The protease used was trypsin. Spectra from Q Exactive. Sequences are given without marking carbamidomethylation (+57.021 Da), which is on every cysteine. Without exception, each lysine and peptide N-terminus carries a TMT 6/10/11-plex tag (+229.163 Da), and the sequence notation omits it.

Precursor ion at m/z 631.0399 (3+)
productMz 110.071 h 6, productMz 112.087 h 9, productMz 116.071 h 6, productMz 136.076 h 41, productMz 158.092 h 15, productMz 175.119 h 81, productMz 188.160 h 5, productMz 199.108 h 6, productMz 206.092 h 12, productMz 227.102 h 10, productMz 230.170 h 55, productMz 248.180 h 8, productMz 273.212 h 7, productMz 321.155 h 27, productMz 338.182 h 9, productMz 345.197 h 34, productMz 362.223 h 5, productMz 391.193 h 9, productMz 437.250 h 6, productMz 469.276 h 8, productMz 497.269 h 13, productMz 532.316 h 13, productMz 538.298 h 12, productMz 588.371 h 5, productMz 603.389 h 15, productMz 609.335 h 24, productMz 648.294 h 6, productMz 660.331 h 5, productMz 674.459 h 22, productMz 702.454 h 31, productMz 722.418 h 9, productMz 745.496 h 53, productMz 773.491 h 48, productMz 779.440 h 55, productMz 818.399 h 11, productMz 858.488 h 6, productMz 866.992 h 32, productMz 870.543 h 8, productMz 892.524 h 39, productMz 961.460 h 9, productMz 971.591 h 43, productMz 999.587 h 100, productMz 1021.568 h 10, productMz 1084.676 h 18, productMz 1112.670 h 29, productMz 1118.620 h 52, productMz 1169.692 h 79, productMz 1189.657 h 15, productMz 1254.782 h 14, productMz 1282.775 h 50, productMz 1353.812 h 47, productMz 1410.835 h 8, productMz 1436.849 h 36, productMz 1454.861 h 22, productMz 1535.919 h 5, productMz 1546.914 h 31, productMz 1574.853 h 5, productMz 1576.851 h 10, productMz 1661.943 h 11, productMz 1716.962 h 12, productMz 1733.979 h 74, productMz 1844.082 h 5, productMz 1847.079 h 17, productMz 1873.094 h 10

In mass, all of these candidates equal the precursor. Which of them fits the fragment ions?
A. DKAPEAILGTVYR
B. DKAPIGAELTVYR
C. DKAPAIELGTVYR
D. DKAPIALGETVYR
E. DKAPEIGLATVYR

Selected: E, DKAPEIGLATVYR. Matches among the b and y ions: 17 for A, 15 for B, 15 for C, 15 for D and 22 for E.

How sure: confident
Explained peaks: 112.087 = immonium R-NH3; 136.076 = immonium Y; 158.092 = y1-NH3; 175.119 = y1; 199.108 = int. PE-CO; 227.102 = int. PE; 230.170 = whole tag; 321.155 = y2-NH3; 338.182 = y2; 345.197 = b1; 437.250 = y3; 538.298 = y4; 609.335 = y5; 674.459 = a2; 702.454 = b2; 722.418 = y6; 745.496 = a3; 773.491 = b3; 779.440 = y7; 870.543 = b4; 892.524 = y8; 971.591 = a5; 999.587 = b5; 1021.568 = y9; 1084.676 = a6; 1112.670 = b6; 1118.620 = y10; 1169.692 = b7; 1189.657 = y11; 1254.782 = a8; 1282.775 = b8; 1353.812 = b9; 1436.849 = b10-H2O; 1454.861 = b10; 1535.919 = b11-H2O; 1546.914 = y12